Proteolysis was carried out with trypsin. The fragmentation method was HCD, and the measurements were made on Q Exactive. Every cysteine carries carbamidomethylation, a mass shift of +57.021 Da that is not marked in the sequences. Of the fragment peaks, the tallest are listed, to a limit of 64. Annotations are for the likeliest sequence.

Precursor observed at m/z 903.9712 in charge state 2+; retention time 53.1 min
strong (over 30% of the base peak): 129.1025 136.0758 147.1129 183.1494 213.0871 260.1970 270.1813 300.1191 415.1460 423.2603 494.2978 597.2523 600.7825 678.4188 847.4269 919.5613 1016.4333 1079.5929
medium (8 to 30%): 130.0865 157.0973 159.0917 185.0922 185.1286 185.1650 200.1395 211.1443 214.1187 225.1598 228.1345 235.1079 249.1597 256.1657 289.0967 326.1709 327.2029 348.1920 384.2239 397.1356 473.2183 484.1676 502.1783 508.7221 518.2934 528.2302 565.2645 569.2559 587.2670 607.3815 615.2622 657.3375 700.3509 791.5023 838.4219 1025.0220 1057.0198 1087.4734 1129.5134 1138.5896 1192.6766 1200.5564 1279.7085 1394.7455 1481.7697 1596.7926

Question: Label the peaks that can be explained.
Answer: y1 +K = 147.1129, y2 +L = 260.1970, y3 +Y = 423.2603, y4 +A = 494.2978, y5 +L = 607.3815, y6 +A = 678.4188, y7 +I = 791.5023, y9 +GA = 919.5613, y10 +C = 1079.5929, y11 +I = 1192.6766, y12 +S = 1279.7085, y13 +D = 1394.7455, y14 +S = 1481.7697, y15 +D = 1596.7926, y16++ +P = 847.4269, b2 +IP = 211.1443, b3 +D = 326.1709, b5 +SD = 528.2302, b6 +S = 615.2622, b10 = 1016.4333, b11 +I = 1129.5134, b12 +A = 1200.5564, y1-H2O = 129.1025, y1-NH3 = 130.0865, y16-H2O++ = 838.4219, b6-H2O = 597.2523, a2 = 183.1494, a6 = 587.2670, internal-PD-CO = 185.0922, internal-AI = 185.1286, internal-PD = 213.0871, internal-AY = 235.1079, internal-AIA = 256.1657, internal-CGA = 289.0967, internal-PDS = 300.1191, internal-LAY = 348.1920, internal-PDSD = 415.1460, internal-PDSDS = 502.1783, imm(Y) = 136.0758

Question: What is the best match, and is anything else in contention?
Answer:
1. IPDSDSICGAIALAYLK | almost certain

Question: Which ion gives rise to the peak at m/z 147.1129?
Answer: At m/z 147.1129 the ion is y1, which denotes the last residue (K), charge 1+.

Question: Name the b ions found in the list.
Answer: b2, b3, b5, b6, b10, b11 and b12.